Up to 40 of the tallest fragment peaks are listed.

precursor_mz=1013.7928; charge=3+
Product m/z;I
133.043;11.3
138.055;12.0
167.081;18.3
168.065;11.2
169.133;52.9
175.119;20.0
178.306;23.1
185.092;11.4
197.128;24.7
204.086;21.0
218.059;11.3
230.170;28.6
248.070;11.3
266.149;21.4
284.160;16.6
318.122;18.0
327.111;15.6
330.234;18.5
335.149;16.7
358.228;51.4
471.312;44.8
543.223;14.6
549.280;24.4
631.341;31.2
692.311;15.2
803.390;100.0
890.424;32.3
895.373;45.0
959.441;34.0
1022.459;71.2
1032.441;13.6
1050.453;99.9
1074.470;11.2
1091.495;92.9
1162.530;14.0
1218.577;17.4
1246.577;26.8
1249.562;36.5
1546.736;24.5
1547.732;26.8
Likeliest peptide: [TMT6plex]-QLC[Carbamidomethyl]GDSC[Carbamidomethyl]PVSC[Carbamidomethyl]PSLSAPVGC[Carbamidomethyl]ETIC[Carbamidomethyl]R - firm, 99%
Modifications: a TMT 6/10/11-plex tag on the N-terminus, carbamidomethylation on C3, carbamidomethylation on C7, carbamidomethylation on C11, carbamidomethylation on C20 and carbamidomethylation on C24
Molecular formula: C119[13C]4H204N35[15N]O43S5
Theoretical neutral mass: 3038.3591 Da
Precursor mass error: -0.8 ppm
Matched intensity: 89%
Backbone bonds with an ion: 15 of 24
Measured neutral mass: 3038.357 Da
Specificity: one end was not made by the enzyme
Order not shown by the fragments: G4-D5, P8-V9, S10-C11, P12-L14, P17-V18, G19-E21, T22-I23
Annotated peaks: 803.390 -> b5, 1050.453 -> b7, 1091.495 -> y9, 1022.459 -> a7, 169.133 -> internal PV-28, 358.228 -> b1, 895.373 -> y7, 471.312 -> b2, 1249.562 -> y11, 890.424 -> b6, 631.341 -> b3, 230.170 -> cleaved tag, 1246.577 -> b9, 1547.732 -> y14 isotope, 197.128 -> internal PV, 1546.736 -> y14, 549.280 -> y4, 266.149 -> internal PVS-18, 175.119 -> y1, 330.234 -> a1, 167.081 -> internal PS-18, 318.122 -> y2-17, 1218.577 -> a9, 335.149 -> y2, 284.160 -> internal PVS, 543.223 -> internal PVGC[Carbamidomethyl]E, 1162.530 -> y10, 1032.441 -> b7-18, 185.092 -> internal PS, 248.070 -> internal SC[Carbamidomethyl], 133.043 -> imm(C(cam)), 218.059 -> internal C[Carbamidomethyl]G, 1074.470 -> y9-17

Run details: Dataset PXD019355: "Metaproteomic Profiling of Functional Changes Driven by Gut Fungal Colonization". Organism of origin: Mus musculus. Sample details: material: jejunal tissue. Digestion was done with trypsin. Tandem mass spectra were obtained on Orbitrap Fusion Lumos by means of HCD fragmentation.